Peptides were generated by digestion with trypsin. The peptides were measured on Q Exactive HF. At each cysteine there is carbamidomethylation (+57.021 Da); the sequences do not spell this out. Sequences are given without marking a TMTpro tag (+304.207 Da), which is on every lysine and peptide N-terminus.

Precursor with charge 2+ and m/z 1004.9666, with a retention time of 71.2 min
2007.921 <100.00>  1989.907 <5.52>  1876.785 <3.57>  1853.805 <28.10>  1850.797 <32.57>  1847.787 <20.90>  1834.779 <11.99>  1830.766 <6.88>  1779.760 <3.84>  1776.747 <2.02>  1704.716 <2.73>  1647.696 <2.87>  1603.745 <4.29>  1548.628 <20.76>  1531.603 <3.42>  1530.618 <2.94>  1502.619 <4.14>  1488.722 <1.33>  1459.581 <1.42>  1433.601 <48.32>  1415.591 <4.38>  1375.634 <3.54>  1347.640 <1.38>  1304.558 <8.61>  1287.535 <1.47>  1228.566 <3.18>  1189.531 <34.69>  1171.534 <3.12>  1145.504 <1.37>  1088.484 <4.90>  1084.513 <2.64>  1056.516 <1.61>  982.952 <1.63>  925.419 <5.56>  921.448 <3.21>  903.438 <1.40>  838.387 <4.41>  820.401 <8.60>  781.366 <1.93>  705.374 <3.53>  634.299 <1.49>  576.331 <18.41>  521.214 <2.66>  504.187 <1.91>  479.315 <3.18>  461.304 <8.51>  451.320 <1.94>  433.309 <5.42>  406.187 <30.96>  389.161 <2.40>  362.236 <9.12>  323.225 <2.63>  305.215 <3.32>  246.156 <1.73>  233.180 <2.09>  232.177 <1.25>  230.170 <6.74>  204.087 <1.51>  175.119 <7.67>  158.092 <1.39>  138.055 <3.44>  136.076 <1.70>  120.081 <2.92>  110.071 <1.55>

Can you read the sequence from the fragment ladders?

Charge 2+ and m/z 1004.9666 put the neutral mass of the precursor at 2007.919 Da.

Reading from the C-terminal end, the y series starts at water plus a proton (19.018):
y1 175.119: +156.101 = R
y2 246.156: +71.037 = A
y3 406.187: +160.031 = C(+57.02)
y4 521.214: +115.027 = D
y5 634.299: +113.085 = L/I
y6 781.366: +147.067 = F
y7 838.387: +57.021 = G
y8 925.419: +87.032 = S
y9 1088.484: +163.065 = Y
y10 1189.531: +101.047 = T
y11 1304.558: +115.027 = D
y12 1433.601: +129.043 = E
y13 1548.628: +115.027 = a gap consistent with D
y14 1647.696: +99.068 = V
Remaining mass between the last y ion and MH+: 361.23 = G with the terminal +304.21

b ladder, read from the N-terminal end, beginning with a proton (1.007):
b1 362.236: +361.229 = G with the terminal +304.21
b2 461.304: +99.068 = V
b3 576.331: +115.027 = a gap consistent with D
b4 705.374: +129.043 = E
b5 820.401: +115.027 = D
b6 921.448: +101.047 = T
b7 1084.513: +163.065 = Y
b8 1171.534: +87.021 = S
b9 1228.566: +57.032 = G
b10 1375.634: +147.068 = F
b11 1488.722: +113.088 = L/I
b12 1603.745: +115.023 = D
Gap from the last b ion to MH+ - H2O: 387.17 = an unread stretch

What the steps support is GV[115.027]EDTYSGFLDCAR; they leave the rest open. Leu and Ile weigh the same, so both are written L.

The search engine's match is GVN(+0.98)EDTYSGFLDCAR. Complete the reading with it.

N(+0.98) weighs 115.027, for the gap of 115.027.
Calculated mass 2007.917 Da; observed 2007.919 Da.

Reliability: high, 99%
Peak assignments: 120.081 = immonium F | 136.076 = immonium Y | 158.092 = y1-NH3 | 175.119 = y1 | 246.156 = y2 | 305.215 = intact tag | 362.236 = b1 | 389.161 = y3-NH3 | 406.187 = y3 | 433.309 = a2 | 461.304 = b2 | 504.187 = y4-NH3 | 521.214 = y4 | 576.331 = b3 | 634.299 = y5 | 705.374 = b4 | 781.366 = y6 | 820.401 = b5 | 838.387 = y7 | 903.438 = b6-H2O | 921.448 = b6 | 925.419 = y8 | 1056.516 = a7 | 1084.513 = b7 | 1088.484 = y9 | 1171.534 = b8 | 1189.531 = y10 | 1228.566 = b9 | 1287.535 = y11-NH3 | 1304.558 = y11 | 1347.640 = a10 | 1375.634 = b10 | 1415.591 = y12-H2O | 1433.601 = y12 | 1488.722 = b11 | 1530.618 = y13-H2O | 1531.603 = y13-NH3 | 1548.628 = y13 | 1603.745 = b12 | 1647.696 = y14